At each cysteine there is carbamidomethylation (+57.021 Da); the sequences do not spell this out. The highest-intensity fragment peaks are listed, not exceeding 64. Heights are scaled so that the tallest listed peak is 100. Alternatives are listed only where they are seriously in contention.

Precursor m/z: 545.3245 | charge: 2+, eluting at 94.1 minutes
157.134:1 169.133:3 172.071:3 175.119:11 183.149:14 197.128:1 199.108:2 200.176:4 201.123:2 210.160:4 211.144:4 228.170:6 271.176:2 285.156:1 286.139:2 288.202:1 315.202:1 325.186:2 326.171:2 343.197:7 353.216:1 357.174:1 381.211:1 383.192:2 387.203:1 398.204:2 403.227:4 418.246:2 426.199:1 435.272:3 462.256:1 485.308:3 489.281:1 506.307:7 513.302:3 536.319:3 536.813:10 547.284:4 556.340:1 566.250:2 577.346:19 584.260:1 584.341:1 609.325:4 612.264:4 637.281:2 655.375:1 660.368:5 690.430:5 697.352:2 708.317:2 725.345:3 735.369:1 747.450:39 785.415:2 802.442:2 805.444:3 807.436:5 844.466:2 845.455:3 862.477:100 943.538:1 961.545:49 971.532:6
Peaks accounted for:
| m/z | ion |
|---|---|
| 175.12 | y1 +R |
| 288.20 | y2 +L |
| 435.27 | y3 +F |
| 506.31 | y4 +A |
| 577.35 | y5 +A |
| 690.43 | y6 +L |
| 747.45 | y7 +G |
| 862.48 | y8 +D |
| 961.55 | y9 +V |
| 228.17 | b2 +KV |
| 343.20 | b3 +D |
| 513.30 | b5 +GL |
| 584.34 | b6 +A |
| 655.38 | b7 +A |
| 802.44 | b8 +F |
| 271.18 | y2-NH3 |
| 418.25 | y3-NH3 |
| 489.28 | y4-NH3 |
| 844.47 | y8-H2O |
| 845.46 | y8-NH3 |
| 943.54 | y9-H2O |
| 210.16 | b2-H2O |
| 211.14 | b2-NH3 |
| 325.19 | b3-H2O |
| 326.17 | b3-NH3 |
| 383.19 | b4-NH3 |
| 785.42 | b8-NH3 |
| 200.18 | a2 |
| 315.20 | a3 |
| 485.31 | a5 |
| 536.32 | prec-H2O++ |
| 536.81 | prec-NH3++ |
| 286.14 | DGL internal |
| 357.17 | DGLA internal |
Peptide: KVDGLAAFLR (confidence 99%)
Calculated monoisotopic mass: 1088.6342 Da
Bond coverage: 9 of 9
Protein: Uncharacterized protein (aq_199, O66578)
Location: 395-404
Organism: Aquifex aeolicus
Order not shown by the fragments: none
Looks chimeric with: GNLFISVADR [z=2] - b2 172.07, b3 285.16, y5 547.28, y6 660.37, y7 807.44

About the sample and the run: In terms of species, the sample is from Aquifex aeolicus. Recorded for this sample: strain: VF5; material: cells; medium: SME mineral medium with H2/CO2 and thiosulfate; time: late exponential phase; extract: soluble fraction. The digesting enzyme was trypsin. Measured on Q Exactive (HCD).